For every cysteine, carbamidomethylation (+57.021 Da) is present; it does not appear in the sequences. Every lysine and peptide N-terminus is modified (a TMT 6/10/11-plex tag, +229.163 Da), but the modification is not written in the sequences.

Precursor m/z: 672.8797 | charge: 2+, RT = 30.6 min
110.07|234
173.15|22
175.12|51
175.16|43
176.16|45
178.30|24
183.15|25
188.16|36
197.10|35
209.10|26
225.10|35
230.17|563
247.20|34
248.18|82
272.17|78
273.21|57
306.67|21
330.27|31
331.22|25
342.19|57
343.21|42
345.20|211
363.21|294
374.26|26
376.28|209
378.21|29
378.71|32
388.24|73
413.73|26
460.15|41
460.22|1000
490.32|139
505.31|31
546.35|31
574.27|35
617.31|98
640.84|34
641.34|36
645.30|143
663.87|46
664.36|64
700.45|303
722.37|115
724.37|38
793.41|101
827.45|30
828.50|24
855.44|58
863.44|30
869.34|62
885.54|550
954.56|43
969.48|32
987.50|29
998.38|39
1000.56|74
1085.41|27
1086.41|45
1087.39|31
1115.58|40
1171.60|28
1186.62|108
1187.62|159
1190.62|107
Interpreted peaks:
230.17	whole tag
345.20	b1
376.28	y1
460.22	b2
490.32	y2
574.27	b4
617.31	a5
645.30	b5
663.87	precursor-H2O 2+
664.36	precursor-NH3 2+
700.45	y4
855.44	b7
885.54	y7
969.48	b8
1000.56	y8
Likeliest peptide: DN[+0.9840]GGAPINK (prob. 99%)
Mods: deamidation on N2
Chemical formula: C52[13C]8H99N13[15N]2O19
Calculated monoisotopic mass: 1343.7451 Da
Precursor mass error: -0.2 ppm
Explained intensity: 57%
Cleavages seen: 6 of 8
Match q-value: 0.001
Source protein: Fibronectin type-III domain-containing protein 3A (Fndc3a, Q8BX90)
Position in protein: 590-598
Species: Mus musculus
Observed mass: 1343.745 Da
Residues the ladder does not order: P6-I7

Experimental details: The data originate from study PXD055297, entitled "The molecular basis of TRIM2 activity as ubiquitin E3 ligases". The study's record names Homo sapiens and Mus musculus. Recorded for this sample: method: TMT isobaric labelling, high pH reversed-phase fractionation, nanoLC-MS/MS DDA; fraction: fraction 7. The peptides result from digestion with trypsin. Spectra were acquired by HCD fragmentation.